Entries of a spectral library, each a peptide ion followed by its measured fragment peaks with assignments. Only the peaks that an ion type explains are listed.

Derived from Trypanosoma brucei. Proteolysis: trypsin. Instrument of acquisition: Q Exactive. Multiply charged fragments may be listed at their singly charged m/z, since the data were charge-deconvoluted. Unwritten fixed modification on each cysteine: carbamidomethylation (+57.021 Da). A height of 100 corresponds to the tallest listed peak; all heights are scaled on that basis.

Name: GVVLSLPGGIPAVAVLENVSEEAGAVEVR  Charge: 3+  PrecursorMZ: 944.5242
- 1388.653 (15) y(13),
- 1259.621 (7) y(12),
- 1046.511 (100) y(10),
- 959.477 (18) y(9),
- 875.541 (8) b(10)-H2O,
- 830.437 (18) y(8),
- 762.448 (8) b(9)-H2O,
- 701.390 (25) y(7),
- 630.357 (26) y(6),
- 569.363 (14) b(6),
- 551.353 (25) b(6)-H2O,
- 502.299 (21) y(4),
- 456.285 (6) b(5),
- 438.273 (80) b(5)-H2O,
- 422.237 (4) PGGIP internal,
- 403.231 (35) y(3),
- 369.252 (9) b(4),
- 339.203 (72) GIPA internal,
- 325.188 (27) LPGG internal,
- 274.188 (24) y(2),
- 268.165 (5) LPG internal,
- 256.166 (23) b(3),
- 212.104 (13) PGG internal,
- 211.146 (4) LP internal,
- 175.119 (20) y(1),
- 169.097 (6) PA internal,
- 157.098 (4) b(2),
- 129.103 (7) a(2)
Estimated probability: 99%

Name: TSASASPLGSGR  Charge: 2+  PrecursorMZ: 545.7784
- 902.471 (29) y(10),
- 831.432 (54) y(9),
- 744.402 (41) y(8),
- 673.363 (73) y(7),
- 586.331 (100) y(6),
- 376.191 (5) y(4),
- 317.145 (3) SASA internal,
- 293.669 (14) y(6)^2+,
- 256.130 (3) ASP internal,
- 242.114 (31) b(3)-H2O,
- 189.087 (8) b(2),
- 175.119 (27) y(1),
- 171.076 (35) b(2)-H2O,
- 161.092 (22) a(2),
- 158.092 (4) y(1)-NH3
Estimated probability: 99%